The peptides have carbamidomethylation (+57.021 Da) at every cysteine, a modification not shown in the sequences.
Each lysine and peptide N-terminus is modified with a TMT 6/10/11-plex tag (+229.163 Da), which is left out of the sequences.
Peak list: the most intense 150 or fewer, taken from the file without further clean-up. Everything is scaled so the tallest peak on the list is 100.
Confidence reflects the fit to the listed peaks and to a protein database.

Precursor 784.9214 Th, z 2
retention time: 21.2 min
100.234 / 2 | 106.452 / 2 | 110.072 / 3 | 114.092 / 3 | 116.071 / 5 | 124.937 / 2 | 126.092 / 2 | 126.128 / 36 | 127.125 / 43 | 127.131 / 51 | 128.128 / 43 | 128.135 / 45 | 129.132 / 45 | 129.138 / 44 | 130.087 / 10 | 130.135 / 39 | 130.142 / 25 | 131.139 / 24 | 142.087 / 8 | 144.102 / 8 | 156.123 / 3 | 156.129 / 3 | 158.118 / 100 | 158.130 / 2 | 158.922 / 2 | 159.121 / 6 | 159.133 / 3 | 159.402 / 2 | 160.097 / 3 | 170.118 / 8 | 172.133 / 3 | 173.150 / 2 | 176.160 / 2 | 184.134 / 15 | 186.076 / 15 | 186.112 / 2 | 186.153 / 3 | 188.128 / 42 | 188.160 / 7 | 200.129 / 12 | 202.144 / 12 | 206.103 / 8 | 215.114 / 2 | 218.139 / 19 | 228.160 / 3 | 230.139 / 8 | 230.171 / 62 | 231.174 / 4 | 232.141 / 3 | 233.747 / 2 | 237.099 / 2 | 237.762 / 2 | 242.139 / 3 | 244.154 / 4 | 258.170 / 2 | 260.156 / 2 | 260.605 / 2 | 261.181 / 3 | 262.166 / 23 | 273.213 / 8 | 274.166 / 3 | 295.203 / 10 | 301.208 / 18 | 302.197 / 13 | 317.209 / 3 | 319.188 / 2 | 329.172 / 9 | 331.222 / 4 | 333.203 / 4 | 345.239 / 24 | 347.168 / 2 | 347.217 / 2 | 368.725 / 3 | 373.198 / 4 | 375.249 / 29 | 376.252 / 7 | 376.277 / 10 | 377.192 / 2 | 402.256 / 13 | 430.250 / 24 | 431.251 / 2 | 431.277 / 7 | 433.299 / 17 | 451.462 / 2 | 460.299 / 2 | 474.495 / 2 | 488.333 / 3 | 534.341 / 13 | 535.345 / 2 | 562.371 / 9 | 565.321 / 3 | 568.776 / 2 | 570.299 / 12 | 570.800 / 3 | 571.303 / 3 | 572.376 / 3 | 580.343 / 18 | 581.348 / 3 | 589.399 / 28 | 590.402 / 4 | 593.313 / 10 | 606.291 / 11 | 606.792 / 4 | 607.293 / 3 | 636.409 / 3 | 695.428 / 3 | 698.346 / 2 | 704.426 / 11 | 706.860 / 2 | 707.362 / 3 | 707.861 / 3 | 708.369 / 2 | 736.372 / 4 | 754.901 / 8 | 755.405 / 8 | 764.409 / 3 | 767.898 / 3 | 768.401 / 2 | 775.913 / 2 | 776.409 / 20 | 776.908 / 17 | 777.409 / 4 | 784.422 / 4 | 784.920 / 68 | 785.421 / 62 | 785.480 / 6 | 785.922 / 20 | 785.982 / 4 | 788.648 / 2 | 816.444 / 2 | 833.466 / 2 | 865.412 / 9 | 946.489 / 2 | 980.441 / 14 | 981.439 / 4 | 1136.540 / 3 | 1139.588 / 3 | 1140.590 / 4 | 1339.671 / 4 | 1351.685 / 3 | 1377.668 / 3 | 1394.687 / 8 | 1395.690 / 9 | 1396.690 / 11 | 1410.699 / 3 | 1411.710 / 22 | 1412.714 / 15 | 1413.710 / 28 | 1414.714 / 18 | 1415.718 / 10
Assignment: AEYE(+14.02)EDRGK 90%
Modifications: methylation on E4; Formula: C62[13C]8H111N15[15N]2O23; Error: +2.2 ppm; Taxon: Mus musculus; Measured neutral mass: 1567.828 Da; Order not fixed by the main ion series: none
Fragment annotation:
376.277,y1
433.299,y2
589.399,y3
704.426,y4
833.466,y5
1139.588,y7
570.299,y7++
301.208,b1
430.250,b2
593.313,b3
736.372,b4
865.412,b5
980.441,b6
1136.540,b7
568.776,b7++
572.376,y3-NH3
816.444,y5-NH3
273.213,a1
402.256,a2
565.321,a3
775.913,prec-H2O++
776.409,prec-NH3++
784.920,prec++
230.171,tag ion
126.128,tag reporter
127.125,tag reporter
127.131,tag reporter
128.128,tag reporter
128.135,tag reporter
129.132,tag reporter
129.138,tag reporter
130.135,tag reporter
130.142,tag reporter
131.139,tag reporter
231.174,tag ion isotope
431.251,b2 isotope
570.800,y7++ isotope
571.303,y7++ 2nd isotope
590.402,y3 isotope
776.908,prec-NH3++ isotope
777.409,prec-NH3++ 2nd isotope
785.421,prec++ isotope
785.922,prec++ 2nd isotope
981.439,b6 isotope
1140.590,y7 isotope

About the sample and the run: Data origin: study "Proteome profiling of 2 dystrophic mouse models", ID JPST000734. The sample comes from Mus musculus. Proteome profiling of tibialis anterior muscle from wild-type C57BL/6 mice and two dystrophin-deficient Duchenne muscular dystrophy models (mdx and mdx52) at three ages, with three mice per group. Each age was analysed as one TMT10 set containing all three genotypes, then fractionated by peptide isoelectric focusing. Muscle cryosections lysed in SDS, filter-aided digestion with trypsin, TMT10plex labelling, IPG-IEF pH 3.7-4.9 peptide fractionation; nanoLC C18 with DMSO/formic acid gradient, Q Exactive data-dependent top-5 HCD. Experimental condition: strain: C57BL/6 background; material: tibialis anterior muscle; health: mixed: healthy and Duchenne muscular dystrophy models; time: 16 weeks of age; multiplexed genotypes: wild type, mdx, mdx52 (3 mice each); fraction: IEF fraction 57. Protease for the digest: trypsin. Setup: Q Exactive, HCD.